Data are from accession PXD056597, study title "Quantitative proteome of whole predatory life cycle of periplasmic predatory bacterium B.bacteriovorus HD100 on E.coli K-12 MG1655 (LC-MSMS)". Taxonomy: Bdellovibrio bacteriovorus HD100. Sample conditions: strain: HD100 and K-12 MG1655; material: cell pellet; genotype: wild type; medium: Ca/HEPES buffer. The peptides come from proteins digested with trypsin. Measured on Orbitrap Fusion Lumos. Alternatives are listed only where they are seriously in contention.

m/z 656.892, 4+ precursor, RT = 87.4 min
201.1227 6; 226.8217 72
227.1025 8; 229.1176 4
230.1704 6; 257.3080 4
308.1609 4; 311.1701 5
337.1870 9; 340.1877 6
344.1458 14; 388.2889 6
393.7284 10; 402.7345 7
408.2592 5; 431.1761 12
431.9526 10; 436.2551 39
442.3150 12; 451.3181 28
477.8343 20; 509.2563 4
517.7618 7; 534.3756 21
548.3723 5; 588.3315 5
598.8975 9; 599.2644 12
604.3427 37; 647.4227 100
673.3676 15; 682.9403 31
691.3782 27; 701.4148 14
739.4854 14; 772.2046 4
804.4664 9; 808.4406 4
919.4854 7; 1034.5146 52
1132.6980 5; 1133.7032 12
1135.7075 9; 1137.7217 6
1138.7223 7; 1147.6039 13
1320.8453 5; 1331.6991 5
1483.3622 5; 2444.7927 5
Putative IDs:
#1 [+304.2071]-MPASLDDLLAPELAK[+304.2071]K[+304.2071] (prob. 99%)
Modifications: a TMTpro tag on the N-terminus, a TMTpro tag on K15 and a TMTpro tag on K16
Chemical formula: C100[13C]21H205N21[15N]6O33S
Share of listed intensity explained: 69%
Bonds covered: 14 of 15
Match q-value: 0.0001
Species: Bdellovibrio bacteriovorus
Measured neutral mass: 2623.539 Da
Order not fixed by the main ion series: P2-A3
Ions assigned: y1 at 451.3181; y2++ at 442.3150; y3++ at 477.8343; y4++ at 534.3756; y5++ at 598.8975; y6++ at 647.4227; y6+++ at 431.9526; y7++ at 682.9403; y8++ at 739.4854; b1 at 436.2551; b3 at 604.3427; b4 at 691.3782; b5 at 804.4664; b6 at 919.4854; b7 at 1034.5146; b8 at 1147.6039; b4-H2O at 673.3676; a1 at 408.2592; SL internal at 201.1227; PE internal at 227.1025; LD internal at 229.1176; PEL internal at 340.1877; LDD internal at 344.1458; SLDD internal at 431.1761; PASLDD internal at 599.2644